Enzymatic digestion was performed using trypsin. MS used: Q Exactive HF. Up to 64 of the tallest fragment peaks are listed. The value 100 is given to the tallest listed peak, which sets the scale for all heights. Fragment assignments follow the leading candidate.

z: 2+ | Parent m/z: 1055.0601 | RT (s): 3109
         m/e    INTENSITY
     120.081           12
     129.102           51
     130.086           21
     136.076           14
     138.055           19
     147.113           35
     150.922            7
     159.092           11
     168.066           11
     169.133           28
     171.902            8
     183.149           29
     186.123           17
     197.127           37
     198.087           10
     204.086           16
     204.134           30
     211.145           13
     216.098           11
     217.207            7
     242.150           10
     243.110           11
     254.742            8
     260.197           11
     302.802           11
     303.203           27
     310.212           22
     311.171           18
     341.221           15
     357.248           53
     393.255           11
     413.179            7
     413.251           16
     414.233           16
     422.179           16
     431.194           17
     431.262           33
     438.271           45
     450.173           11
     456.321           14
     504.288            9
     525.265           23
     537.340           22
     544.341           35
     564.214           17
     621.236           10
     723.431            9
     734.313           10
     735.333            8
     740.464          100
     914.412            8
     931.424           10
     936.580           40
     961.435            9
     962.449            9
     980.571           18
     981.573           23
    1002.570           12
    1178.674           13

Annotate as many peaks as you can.
y1-18 at 129.102 | y1-17 at 130.086 | y1 at 147.113 | immonium W at 159.092 | y2-18 at 186.123 | b3-18 at 198.087 | y2 at 204.134 | b3 at 216.098 | y3 at 303.203 | PVI internal at 310.212 | VIQ internal at 341.221 | b5-18 at 413.179 | y4-18 at 413.251 | y4-17 at 414.233 | b5 at 431.194 | y4 at 431.262 | PVIQ internal at 438.271 | PVIQV internal at 537.340 | y5 at 544.341 | y7-17 at 723.431 | y7 at 740.464 | b9-17 at 914.412 | b9 at 931.424 | y9 at 936.580 | y11 at 1178.674

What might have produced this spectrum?
ASGSQWSNINQPVPVIQVGK [confident, 99%]

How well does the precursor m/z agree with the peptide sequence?
Compared with the calculated m/z (1055.0580), the error amounts to +2.0 ppm.